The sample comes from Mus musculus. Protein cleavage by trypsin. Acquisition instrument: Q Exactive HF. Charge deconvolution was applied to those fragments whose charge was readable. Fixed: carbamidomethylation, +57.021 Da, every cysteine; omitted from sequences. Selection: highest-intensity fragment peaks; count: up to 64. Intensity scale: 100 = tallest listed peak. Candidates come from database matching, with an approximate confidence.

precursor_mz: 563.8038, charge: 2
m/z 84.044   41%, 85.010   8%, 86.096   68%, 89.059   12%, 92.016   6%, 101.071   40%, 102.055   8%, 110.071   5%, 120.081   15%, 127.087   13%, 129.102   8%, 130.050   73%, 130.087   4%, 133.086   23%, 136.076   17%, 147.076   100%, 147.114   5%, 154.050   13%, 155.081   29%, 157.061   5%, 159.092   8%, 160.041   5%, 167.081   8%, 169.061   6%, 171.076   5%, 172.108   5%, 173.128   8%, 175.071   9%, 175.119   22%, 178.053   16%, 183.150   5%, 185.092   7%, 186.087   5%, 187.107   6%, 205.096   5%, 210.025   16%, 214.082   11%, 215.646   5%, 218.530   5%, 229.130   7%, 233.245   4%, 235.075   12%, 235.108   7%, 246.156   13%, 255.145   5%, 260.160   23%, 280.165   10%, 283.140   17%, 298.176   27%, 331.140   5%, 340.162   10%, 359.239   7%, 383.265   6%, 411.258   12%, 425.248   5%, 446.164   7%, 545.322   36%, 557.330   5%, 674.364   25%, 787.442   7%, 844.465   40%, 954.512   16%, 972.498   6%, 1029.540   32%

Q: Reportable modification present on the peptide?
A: No modification to report.

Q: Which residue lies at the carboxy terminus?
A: R = arginine.

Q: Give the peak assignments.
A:
84.04 imm E-18
86.10 imm L/I
101.07 imm Q
102.06 imm E
127.09 a(2)
155.08 b(2)
159.09 imm W
175.12 y(1)
229.13 y(2)-17
246.16 y(2)
255.15 a(3)
283.14 b(3)
340.16 b(4)
359.24 y(3)
545.32 y(4)
674.36 y(5)
787.44 y(6)
844.47 y(7)
954.51 y(8)-18
1029.54 y(9)

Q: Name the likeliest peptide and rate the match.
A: PGQGLEWIAR
Certainty: 99%

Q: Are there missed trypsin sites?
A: No missed cleavages.

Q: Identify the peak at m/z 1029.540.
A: Identity of m/z 1029.540: y(9) - the last 9 residues (GQGLEWIAR), charge 1+.

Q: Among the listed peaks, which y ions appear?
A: y1, y2, y3, y4, y5, y6, y7 and y9.